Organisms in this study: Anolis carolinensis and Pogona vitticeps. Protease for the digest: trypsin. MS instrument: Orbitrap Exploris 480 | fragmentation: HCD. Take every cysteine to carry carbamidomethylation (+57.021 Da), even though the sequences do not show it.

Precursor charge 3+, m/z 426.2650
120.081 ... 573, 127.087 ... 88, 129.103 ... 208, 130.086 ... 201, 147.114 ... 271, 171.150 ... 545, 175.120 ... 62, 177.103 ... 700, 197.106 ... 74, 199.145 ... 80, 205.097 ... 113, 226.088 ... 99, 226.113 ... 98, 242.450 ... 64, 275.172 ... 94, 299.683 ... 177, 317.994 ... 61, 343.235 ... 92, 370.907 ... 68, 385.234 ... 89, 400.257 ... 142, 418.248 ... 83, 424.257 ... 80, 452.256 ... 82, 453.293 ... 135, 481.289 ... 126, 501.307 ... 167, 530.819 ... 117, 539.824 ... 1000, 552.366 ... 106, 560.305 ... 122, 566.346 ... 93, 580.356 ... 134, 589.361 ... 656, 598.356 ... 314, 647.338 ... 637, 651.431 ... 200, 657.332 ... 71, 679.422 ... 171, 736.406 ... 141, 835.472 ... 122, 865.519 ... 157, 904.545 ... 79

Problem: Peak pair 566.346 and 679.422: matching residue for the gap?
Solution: The difference is 113.076, which corresponds to leucine or isoleucine (L/I), residue mass 113.084.

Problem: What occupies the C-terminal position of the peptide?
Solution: K = lysine.

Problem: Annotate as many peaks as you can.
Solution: 147.114 -> y1, 343.235 -> y3, 400.257 -> y4, 501.307 -> y5, 598.356 -> y6, 299.683 -> y6++, 865.519 -> y9, 539.824 -> y11++, 589.361 -> y12++, 199.145 -> b2, 566.346 -> b6, 679.422 -> b7, 129.103 -> y1-H2O, 130.086 -> y1-NH3, 580.356 -> y6-H2O, 424.257 -> y9-H2O++, 530.819 -> y11-H2O++, 171.150 -> a2, 651.431 -> a7, 452.256 -> internal PTGPV

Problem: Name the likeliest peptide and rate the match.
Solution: VVGRPGIPTGPVK
ID confidence: 0.99